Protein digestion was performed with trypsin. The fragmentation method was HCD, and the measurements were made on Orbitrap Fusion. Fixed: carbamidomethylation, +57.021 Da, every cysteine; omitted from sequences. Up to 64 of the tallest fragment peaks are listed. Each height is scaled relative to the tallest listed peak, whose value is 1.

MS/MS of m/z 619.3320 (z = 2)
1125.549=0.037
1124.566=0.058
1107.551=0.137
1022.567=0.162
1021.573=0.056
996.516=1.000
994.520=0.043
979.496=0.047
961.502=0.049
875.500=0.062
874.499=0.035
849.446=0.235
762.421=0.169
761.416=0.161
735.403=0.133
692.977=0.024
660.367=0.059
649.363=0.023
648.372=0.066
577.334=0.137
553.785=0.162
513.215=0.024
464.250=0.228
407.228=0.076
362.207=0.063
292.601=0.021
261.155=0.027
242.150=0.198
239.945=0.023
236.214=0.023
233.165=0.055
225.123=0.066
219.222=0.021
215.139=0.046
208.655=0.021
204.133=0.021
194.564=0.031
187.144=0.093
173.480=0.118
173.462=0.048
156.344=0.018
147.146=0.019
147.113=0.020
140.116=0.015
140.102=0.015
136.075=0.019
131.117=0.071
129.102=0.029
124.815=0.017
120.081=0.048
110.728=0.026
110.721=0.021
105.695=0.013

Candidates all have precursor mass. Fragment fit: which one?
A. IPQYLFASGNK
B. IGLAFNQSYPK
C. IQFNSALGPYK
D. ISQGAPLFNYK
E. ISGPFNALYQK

Answer C: IQFNSALGPYK. b and y ions matched to peaks: 4 for A, 3 for B, 10 for C, 2 for D and 2 for E.

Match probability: 99%
Peak labels: {"imm F": 120.08, "y1-H2O": 129.10, "imm Y": 136.08, "y1": 147.11, "b2-NH3": 225.12, "b2": 242.15, "y3": 407.23, "y4": 464.25, "y10-H2O++": 553.79, "y5": 577.33, "y6": 648.37, "y7": 735.40, "y8": 849.45, "y9-NH3": 979.50, "y9": 996.52, "y10-NH3": 1107.55, "y10": 1124.57}